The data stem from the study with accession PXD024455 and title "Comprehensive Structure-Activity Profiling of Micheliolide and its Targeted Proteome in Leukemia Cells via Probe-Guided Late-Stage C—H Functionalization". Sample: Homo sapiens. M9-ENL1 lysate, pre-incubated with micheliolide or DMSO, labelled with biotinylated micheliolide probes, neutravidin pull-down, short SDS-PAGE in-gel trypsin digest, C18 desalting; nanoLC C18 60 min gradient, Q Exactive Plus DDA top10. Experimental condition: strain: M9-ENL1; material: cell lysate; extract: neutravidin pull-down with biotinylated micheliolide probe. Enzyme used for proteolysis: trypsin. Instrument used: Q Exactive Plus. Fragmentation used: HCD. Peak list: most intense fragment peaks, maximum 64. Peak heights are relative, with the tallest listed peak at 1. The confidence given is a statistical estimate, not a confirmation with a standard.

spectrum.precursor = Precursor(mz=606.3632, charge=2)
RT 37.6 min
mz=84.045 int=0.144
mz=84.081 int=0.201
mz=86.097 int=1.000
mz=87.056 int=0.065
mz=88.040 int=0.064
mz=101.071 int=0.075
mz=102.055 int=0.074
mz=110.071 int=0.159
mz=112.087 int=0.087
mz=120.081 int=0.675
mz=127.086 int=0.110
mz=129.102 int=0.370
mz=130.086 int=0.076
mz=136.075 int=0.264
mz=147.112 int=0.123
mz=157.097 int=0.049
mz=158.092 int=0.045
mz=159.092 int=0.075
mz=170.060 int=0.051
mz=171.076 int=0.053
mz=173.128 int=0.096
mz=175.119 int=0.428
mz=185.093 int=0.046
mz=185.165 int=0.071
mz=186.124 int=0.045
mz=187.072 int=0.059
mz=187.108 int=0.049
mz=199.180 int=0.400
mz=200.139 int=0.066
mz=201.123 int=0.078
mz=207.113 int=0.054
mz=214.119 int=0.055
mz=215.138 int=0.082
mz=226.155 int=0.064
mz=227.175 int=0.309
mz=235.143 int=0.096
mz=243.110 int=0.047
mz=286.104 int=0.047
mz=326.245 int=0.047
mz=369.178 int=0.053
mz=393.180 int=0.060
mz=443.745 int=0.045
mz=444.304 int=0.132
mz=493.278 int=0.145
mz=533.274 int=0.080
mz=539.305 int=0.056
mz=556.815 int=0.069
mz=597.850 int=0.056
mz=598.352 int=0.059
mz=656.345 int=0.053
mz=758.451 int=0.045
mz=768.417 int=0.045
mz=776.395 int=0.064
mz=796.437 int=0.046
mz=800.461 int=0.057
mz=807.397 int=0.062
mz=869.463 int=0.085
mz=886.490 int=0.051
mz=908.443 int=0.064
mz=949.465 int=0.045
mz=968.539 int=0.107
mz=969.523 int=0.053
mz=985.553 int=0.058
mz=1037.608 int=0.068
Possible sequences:
1. LIVNVNDLRR (prob. 90%)
Modified residues: none | Chemical formula: C52H94N18O15 | Theoretical neutral mass: 1210.7146 Da | Error: -2.3 ppm | Matched intensity: 44% | Bonds covered: 4 of 9 | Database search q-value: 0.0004 | Source protein: DNA replication licensing factor MCM3 (MCM3, P25205) | Protein positions: 47-56 | Measured neutral mass: 1210.712 Da
Explained peaks: 86.097 = L/I immonium; 87.056 = N immonium; 88.040 = D immonium; 112.087 = R-NH3 immonium; 158.092 = y1-NH3; 175.119 = y1; 186.124 = VN-CO internal; 199.180 = a2; 214.119 = VN internal; 227.175 = b2; 326.245 = b3; 443.745 = y7^2; 444.304 = y3; 493.278 = y8^2; 597.850 = p-NH3^2; 598.352 = p-NH3^2 13C; 656.345 = y5-NH3; 768.417 = b7; 869.463 = y7-NH3; 886.490 = y7; 985.553 = y8; 1037.608 = b9